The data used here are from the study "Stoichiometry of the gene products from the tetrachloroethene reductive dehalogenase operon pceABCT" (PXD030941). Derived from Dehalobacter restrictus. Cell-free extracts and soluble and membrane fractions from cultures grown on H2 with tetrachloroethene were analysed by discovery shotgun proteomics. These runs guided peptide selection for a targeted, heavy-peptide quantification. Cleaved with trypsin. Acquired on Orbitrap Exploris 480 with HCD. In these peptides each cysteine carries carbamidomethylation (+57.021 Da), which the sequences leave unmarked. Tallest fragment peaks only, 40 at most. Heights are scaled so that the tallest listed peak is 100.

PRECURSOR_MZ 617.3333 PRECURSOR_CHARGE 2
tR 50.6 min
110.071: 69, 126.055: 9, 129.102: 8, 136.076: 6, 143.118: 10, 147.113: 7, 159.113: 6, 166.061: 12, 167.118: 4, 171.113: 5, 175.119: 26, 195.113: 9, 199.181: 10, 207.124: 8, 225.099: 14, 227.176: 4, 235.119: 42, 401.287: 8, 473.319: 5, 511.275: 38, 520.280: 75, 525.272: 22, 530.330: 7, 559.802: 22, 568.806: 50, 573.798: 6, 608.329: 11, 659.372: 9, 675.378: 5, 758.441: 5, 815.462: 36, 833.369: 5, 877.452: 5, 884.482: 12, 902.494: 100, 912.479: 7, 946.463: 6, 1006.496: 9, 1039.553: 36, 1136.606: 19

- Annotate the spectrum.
  * 902.494 = y8
* 520.280 = y9(2+)
* 110.071 = immonium H
* 568.806 = y10(2+)
* 235.119 = int PH
* 511.275 = y9-18(2+)
* 815.462 = y7
* 1039.553 = y9
* 175.119 = y1
* 559.802 = y10-18(2+)
* 1136.606 = y10
* 225.099 = int HS
* 884.482 = y8-18
* 608.329 = prec-18(2+)
* 199.181 = int LI-28
* 195.113 = b2
* 659.372 = y5
* 401.287 = y3
* 207.124 = int PH-28
* 530.330 = y4
* 946.463 = b9
* 758.441 = y6
* 167.118 = a2
* 227.176 = int LI

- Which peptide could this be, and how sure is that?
  1. PPHSGVEELIR - 0.99

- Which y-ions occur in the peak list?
  y1, y3, y4, y5, y6, y7, y8, y9 and y10.